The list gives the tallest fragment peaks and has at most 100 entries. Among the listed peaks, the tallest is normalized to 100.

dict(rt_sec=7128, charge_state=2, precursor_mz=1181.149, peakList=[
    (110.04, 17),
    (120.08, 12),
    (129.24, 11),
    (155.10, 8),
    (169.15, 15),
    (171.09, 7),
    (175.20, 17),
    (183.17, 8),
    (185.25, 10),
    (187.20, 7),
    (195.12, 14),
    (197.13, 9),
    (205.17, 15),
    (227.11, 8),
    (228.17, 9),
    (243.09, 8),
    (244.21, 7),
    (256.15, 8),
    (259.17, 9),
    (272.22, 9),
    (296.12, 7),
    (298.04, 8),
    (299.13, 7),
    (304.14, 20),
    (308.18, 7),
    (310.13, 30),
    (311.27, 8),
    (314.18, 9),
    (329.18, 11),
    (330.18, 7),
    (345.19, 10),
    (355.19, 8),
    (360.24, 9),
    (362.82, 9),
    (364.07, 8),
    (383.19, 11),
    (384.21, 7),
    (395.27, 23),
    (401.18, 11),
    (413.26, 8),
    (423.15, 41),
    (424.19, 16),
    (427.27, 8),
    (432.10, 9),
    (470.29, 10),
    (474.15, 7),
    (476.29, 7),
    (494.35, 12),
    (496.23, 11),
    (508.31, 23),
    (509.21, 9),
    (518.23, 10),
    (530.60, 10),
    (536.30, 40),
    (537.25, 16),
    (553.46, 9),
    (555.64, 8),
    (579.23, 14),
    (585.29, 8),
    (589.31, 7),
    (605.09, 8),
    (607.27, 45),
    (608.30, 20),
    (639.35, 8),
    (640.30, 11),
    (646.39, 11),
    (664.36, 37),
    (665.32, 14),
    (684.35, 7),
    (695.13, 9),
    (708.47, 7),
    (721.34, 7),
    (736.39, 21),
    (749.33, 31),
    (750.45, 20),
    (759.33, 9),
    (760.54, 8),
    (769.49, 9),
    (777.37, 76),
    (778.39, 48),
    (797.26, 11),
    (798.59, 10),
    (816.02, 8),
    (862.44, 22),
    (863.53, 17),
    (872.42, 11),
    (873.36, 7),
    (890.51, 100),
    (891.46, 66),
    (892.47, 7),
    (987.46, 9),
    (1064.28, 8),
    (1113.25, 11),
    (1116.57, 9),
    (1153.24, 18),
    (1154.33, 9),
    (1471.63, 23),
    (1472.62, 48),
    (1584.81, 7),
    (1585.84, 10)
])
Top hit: HGDLLAGLLPPVQNFEALLSTR (prob. 0.99)
Mods: none | Formula: C107H173N29O31 | Calculated monoisotopic mass: 2360.2852 Da | Intensity explained: 52% | Observed mass: 2360.283 Da | Order not fixed by the main ion series: H1-G2, V12-L18, L19-T21
Labelled peaks: 120.08 is imm F; 175.20 is y1; 195.12 is b2; 259.17 is y2-17; 310.13 is b3; 345.19 is y3-18; 395.27 is a4; 423.15 is b4; 424.19 is b4+i; 476.29 is y4; 508.31 is a5; 518.23 is b5-18; 536.30 is b5; 537.25 is b5+i; 579.23 is a6; 607.27 is b6; 608.30 is b6+i; 639.35 is y11(2+); 646.39 is b7-18; 664.36 is b7; 665.32 is b7+i; 736.39 is y13(2+); 759.33 is b8-18; 777.37 is b8; 778.39 is b8+i; 862.44 is a9; 872.42 is b9-18; 873.36 is b9-18+i; 890.51 is b9; 891.46 is b9+i; 987.46 is b10; 1584.81 is y14

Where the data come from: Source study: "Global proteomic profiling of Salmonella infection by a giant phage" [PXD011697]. The sample was sourced from Salmonella phage SPN3US. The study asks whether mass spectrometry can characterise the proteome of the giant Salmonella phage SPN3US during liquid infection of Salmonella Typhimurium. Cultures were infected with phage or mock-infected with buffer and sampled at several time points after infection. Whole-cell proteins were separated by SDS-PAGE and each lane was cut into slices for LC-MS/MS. The sample: material: cells; medium: M9CA medium with glucose. Digestion: trypsin. Instrument for these spectra: Orbitrap Fusion Lumos. Fragment masses are of low resolution, good to about 0.5 m/z.